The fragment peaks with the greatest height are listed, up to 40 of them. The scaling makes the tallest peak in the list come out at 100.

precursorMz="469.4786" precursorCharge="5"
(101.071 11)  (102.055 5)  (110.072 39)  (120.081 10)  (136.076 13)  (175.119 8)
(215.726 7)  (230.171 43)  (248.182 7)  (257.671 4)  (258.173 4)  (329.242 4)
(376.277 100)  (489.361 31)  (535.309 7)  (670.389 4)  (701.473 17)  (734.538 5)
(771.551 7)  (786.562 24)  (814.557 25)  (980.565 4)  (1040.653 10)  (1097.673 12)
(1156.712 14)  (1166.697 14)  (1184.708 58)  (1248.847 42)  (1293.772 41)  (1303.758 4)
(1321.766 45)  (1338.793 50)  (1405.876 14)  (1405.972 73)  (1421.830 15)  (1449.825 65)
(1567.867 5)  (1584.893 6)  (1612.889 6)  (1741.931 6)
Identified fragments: 376.277 (y1 +K[TMT6plex]), 489.361 (y2 +L), 701.473 (b2 +[TMT6plex]-K[TMT6plex]N), 814.557 (b3 +I), 1040.653 (b5 +PE), 1097.673 (b6 +G), 1184.708 (b7 +S), 1321.766 (b8 +H), 1449.825 (b9 +Q), 1612.889 (b10 +Y), 1741.931 (b11 +E), 1166.697 (b7-H2O), 1303.758 (b8-H2O), 786.562 (a3), 1156.712 (a7), 1293.772 (a8), 1421.830 (a9), 1584.893 (a10), 101.071 (imm Q), 102.055 (imm E), 110.072 (imm H), 136.076 (imm Y), 230.171 (intact tag)
Proposed sequence: [TMT6plex]-K[TMT6plex]NIPEGSHQYELLK[TMT6plex]
Match probability: 99%
Mods: a TMT 6/10/11-plex tag on the N-terminus, a TMT 6/10/11-plex tag on K1 and a TMT 6/10/11-plex tag on K14 | Chemical formula: C98[13C]12H178N23[15N]3O29 | Mass error: -0.0 ppm | Bonds covered: 11 of 13 | Measured neutral mass: 2342.357 Da | Order not fixed by the main ion series: K1-N2, P4-E5

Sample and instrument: Material from Homo sapiens was analysed. Recorded for this sample: strain: iPSC line with NKX2-1 GFP and SFTPC tdTomato reporters; material: iPSC-derived alveolar epithelial type 2 cells; genotype: doxycycline-inducible KRAS G12D in AAVS1; extract: whole proteome; tmt mix: doxycycline vs vehicle. Peptides were produced with trypsin as the protease. Acquisition was done on Q Exactive HF-X. Where isotope peaks gave a fragment's charge, it was converted to its singly charged m/z.